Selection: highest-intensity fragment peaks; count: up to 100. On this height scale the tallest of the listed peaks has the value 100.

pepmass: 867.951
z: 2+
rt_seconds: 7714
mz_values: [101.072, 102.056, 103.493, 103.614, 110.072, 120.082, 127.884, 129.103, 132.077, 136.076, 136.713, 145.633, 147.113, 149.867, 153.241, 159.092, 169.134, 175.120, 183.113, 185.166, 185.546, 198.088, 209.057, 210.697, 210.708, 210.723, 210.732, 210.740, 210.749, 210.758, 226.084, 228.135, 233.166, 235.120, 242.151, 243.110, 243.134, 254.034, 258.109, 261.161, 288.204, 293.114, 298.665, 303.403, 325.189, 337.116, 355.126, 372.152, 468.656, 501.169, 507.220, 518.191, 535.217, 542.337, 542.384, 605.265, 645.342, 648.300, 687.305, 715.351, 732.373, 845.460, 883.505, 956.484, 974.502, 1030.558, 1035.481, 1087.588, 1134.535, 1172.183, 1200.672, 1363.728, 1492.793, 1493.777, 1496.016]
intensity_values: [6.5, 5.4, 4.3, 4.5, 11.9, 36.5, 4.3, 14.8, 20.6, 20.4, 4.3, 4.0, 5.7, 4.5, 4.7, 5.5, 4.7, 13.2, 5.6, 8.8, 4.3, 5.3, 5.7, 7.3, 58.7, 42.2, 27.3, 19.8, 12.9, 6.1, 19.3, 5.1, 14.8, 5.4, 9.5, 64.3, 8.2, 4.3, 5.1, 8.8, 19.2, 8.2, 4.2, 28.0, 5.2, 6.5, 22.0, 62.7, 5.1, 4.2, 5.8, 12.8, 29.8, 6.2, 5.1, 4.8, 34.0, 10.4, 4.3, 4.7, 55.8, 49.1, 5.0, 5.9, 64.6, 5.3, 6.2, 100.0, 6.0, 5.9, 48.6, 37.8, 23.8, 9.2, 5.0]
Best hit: NQEYIIELSPMEIR
Probability correct: 0.90
Chemical formula: C76H123N19O25S
Theoretical neutral mass: 1733.8658 Da
Matched intensity: 58%
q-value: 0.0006
Organism: Drosophila melanogaster
Observed mass: 1733.887 Da
Specificity: one end was not made by the enzyme
Ion assignments: imm(Q) (101.072); imm(E) (102.056); imm(Y) (136.076); y1 (175.120); b2-NH3 (226.084); b2 (243.110); int. IE (243.134); int. QE (258.109); y2 (288.204); int. EY (293.114); b3-NH3 (355.126); b3 (372.152); a4 (507.220); b4-NH3 (518.191); b4 (535.217); y5 (645.342); b5 (648.300); y6-NH3 (715.351); y6 (732.373); y7 (845.460); y8-H2O (956.484); y8 (974.502); y9 (1087.588); y10 (1200.672); y11 (1363.728)

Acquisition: Derived from Drosophila melanogaster. Peptides were generated by digestion with trypsin. Peptides were fragmented with HCD.